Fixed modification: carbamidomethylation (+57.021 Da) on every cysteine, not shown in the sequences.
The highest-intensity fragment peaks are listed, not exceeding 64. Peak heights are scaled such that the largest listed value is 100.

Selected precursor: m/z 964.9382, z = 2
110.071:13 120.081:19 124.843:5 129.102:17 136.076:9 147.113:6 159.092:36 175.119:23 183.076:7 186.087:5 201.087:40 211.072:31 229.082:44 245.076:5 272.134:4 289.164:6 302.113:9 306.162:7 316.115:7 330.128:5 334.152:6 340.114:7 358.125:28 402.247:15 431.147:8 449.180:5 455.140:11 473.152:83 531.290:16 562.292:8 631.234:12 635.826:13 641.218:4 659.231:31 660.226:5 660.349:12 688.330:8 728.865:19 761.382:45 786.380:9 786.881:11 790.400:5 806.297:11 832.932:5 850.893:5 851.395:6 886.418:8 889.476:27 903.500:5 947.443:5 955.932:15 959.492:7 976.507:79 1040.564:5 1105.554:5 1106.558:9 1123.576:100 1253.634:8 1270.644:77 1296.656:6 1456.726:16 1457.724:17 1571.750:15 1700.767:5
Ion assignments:
120.081,immonium F
159.092,immonium W
175.119,y1
201.087,a2
211.072,b2-H2O
229.082,b2
245.076,internal-ED
272.134,y2-NH3
289.164,y2
302.113,internal-DW
306.162,internal-WF-CO
316.115,internal-AED
330.128,a3
334.152,internal-WF
340.114,b3-H2O
358.125,b3
402.247,y3
449.180,internal-DWF
455.140,b4-H2O
473.152,b4
531.290,y4
562.292,y9²⁺
631.234,a5
635.826,y10²⁺
641.218,b5-H2O
659.231,b5
728.865,y11²⁺
761.382,y6
786.380,y12²⁺
786.881,y12²⁺ isotope
806.297,b6
850.893,y13²⁺
851.395,y13²⁺ isotope
886.418,y14²⁺
889.476,y7
955.932,parent-H2O²⁺
976.507,y8
1106.558,y9-NH3
1123.576,y9
1270.644,y10
1456.726,y11
1457.724,y11 isotope
1571.750,y12
Top candidate: [Acetyl]-DAEDWFFSKTEELNR
P(correct): 80%

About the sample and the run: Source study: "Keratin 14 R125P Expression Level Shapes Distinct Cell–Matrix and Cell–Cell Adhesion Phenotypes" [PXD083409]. Organism of origin: Homo sapiens. Sample details: material: integrin adhesion complexes from keratinocytes; time: 72 h culture; extract: DTBP-crosslinked integrin adhesion complex isolation, in-gel trypsin digestion. The proteins underwent trypsin digestion. The spectra were recorded on Q Exactive HF.